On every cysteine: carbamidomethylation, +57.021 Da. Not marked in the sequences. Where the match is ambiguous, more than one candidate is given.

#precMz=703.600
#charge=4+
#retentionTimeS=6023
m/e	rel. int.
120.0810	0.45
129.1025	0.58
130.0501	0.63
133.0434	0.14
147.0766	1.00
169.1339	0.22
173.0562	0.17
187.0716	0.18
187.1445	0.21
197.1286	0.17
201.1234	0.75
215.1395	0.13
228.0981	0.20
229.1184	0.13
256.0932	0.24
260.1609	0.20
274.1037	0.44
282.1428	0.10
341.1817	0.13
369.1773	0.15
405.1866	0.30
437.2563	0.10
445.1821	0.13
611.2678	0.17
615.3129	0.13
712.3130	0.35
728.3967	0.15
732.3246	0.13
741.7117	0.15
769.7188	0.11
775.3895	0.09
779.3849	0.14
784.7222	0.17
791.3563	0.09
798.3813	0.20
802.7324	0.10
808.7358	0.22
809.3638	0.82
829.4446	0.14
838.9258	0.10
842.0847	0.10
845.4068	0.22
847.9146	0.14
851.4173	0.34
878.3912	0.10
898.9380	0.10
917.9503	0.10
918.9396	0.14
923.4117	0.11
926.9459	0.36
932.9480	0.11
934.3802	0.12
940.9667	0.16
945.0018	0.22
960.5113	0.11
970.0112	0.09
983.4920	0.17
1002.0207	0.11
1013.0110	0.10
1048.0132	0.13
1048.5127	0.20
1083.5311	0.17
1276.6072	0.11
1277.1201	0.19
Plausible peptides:
1. DGTITTKELGTVMRSLGQNPTEAELQ with a sodium ion in place of a proton (+21.982 Da) (unlocalised) - 0.90
From protein: Calmodulin isoform X1 (LOC113505800, A0A7E5WVW2)
Location: 29-54
Organism: Trichoplusia ni
Observed mass: 2810.371 Da
Explained peaks:
| m/z | ion |
|---|---|
| 130.0501 | y1-NH3 |
| 147.0766 | y1 |
| 173.0562 | b2 |
| 187.1445 | int TI-CO |
| 197.1286 | int TI-H2O |
| 201.1234 | int TV |
| 215.1395 | int TI |
| 256.0932 | b3-H2O |
| 260.1609 | y2 |
| 274.1037 | b3 |
| 369.1773 | b4-H2O |
| 611.2678 | y5 |
| 712.3130 | y6 |
| 741.7117 | y20+++ |
| 775.3895 | y21+++ |
| 784.7222 | b22+++ |
| 791.3563 | y7-H2O |
| 798.3813 | y14++ |
| 809.3638 | y7 |
| 847.9146 | y15++ |
| 851.4173 | b24+++ |
| 917.9503 | y17-H2O++ |
| 923.4117 | y8 |
| 926.9459 | y17++ |
| 945.0018 | b18++ |
| 983.4920 | y18++ |
| 1002.0207 | b19++ |
| 1048.0132 | y19++ |
| 1048.5127 | y19++ isotope |
| 1276.6072 | b24++ |

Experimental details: Organism of origin: Trichoplusia ni. Digested with Asp-N. The instrument in this experiment was Orbitrap Exploris 480; ions were fragmented by HCD.